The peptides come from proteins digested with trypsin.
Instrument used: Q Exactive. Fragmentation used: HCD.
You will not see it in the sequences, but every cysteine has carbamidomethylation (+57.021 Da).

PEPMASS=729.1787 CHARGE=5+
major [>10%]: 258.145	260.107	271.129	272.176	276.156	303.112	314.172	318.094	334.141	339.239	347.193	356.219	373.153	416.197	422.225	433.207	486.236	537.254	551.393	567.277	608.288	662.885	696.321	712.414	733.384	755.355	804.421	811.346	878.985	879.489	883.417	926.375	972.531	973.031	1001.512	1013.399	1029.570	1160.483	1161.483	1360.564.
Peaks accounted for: [(276.156, "y2+ +EK"), (347.193, "y3+ +A"), (567.277, "y5+ +GY"), (696.321, "y6+ +E"), (811.346, "y7+ +D"), (926.375, "y8+ +D"), (1013.399, "y9+ +S"), (1160.483, "y10+ +F"), (1360.564, "y12+ +EA"), (551.393, "b5+"), (662.885, "b12++"), (712.414, "b13++ +V"), (878.985, "b16++ +FGE"), (258.145, "y2-H2O+"), (314.172, "int. IEA"), (318.094, "int. SDD"), (334.141, "int. FGE"), (339.239, "int. KPL"), (356.219, "int. LIE"), (373.153, "int. GEW"), (433.207, "int. VFGE"), (486.236, "int. GEWI"), (879.489, "b16++ M+1"), (1161.483, "y10+ M+1")]
Likeliest peptide: LVKPLPADKFNTVFGEWILIEAFSDDEGYAEK
How sure: highly likely
Alternative assignments: n/a
Modifications: none | Calculated mass: 3640.8341 Da | Error: +6.3 ppm | Share of listed intensity explained: 58% | Backbone bonds with an ion: 13 of 31 | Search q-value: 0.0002